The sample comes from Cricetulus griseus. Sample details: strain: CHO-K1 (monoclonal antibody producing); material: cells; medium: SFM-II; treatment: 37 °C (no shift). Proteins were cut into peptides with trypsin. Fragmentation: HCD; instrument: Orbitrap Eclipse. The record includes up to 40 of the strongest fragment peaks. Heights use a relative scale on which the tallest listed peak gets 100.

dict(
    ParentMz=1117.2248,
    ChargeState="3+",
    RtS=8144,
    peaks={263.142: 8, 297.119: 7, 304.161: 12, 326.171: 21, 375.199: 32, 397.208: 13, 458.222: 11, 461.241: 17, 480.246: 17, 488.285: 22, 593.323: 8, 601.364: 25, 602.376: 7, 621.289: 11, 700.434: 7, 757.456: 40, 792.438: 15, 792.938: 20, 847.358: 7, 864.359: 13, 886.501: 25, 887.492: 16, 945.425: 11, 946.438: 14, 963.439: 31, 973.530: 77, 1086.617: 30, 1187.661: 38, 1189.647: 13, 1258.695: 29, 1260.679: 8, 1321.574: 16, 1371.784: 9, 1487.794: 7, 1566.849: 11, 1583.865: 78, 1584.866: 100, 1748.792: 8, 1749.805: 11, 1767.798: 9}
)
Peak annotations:
* 1584.866 = y15+i
* 1583.865 = y15
* 973.530 = y9
* 757.456 = y7
* 1187.661 = y11
* 375.199 = y3
* 963.439 = b8
* 1086.617 = y10
* 1258.695 = y12
* 886.501 = y8
* 601.364 = y5
* 488.285 = y4
* 326.171 = LPD internal
* 792.938 = y15^2+i
* 1321.574 = b12
* 792.438 = y15^2
* 397.208 = PDLA internal
* 304.161 = y2
* 621.289 = b5
* 458.222 = b4
* 1566.849 = y15-NH3
* 945.425 = b8-H2O
* 1749.805 = b17-NH3
* 1371.784 = y13
* 1748.792 = b17-H2O
* 847.358 = b7-NH3
* 700.434 = y6
Candidates, best first: {"SLEQYDQVSDGVSGTSLPDLATLSEGVLLAER": "confident"}
Formula: C143H233N37O55 | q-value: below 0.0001 | Precursor neutral mass: 3348.653 Da